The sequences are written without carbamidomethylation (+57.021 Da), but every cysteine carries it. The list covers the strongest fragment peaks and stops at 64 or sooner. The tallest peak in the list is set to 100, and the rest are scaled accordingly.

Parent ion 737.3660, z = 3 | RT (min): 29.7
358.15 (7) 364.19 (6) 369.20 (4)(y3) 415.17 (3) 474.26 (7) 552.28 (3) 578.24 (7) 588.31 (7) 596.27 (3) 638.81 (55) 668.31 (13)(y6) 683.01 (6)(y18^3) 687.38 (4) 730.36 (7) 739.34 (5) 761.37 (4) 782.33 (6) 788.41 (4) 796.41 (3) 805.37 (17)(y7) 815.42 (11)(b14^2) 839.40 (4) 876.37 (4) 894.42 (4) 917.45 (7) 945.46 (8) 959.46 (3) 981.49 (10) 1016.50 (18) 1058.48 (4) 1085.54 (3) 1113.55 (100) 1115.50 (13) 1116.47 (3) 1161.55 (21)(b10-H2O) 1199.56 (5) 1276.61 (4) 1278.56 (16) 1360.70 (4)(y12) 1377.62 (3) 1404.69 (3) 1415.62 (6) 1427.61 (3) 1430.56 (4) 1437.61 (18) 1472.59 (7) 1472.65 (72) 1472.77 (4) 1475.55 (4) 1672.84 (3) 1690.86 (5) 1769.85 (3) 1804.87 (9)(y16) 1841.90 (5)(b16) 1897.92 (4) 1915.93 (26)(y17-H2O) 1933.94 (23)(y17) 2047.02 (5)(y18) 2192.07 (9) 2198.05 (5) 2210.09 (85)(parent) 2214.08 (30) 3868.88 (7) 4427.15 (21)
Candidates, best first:
1. YIESDNKESLIIHSPDGHR - 90%
Mods: none
Molecular formula: C95H148N28O33
Explained intensity: 30%
Backbone bonds with an ion: 8 of 18
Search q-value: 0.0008
Protein match: VOC domain-containing protein (EDS130_LOCUS11624, A0A815S1R2)
Position in protein: 119-137
Precursor neutral mass: 2209.076 Da
Order taken from the database: S4-K7, E8-I12, P15-D16, G17-R19

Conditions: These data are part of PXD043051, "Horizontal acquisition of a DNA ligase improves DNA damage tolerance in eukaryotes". The specimen is from Adineta vaga. Recorded for this sample: material: whole animal soluble protein extract. Digestion: trypsin. Acquired on timsTOF Pro.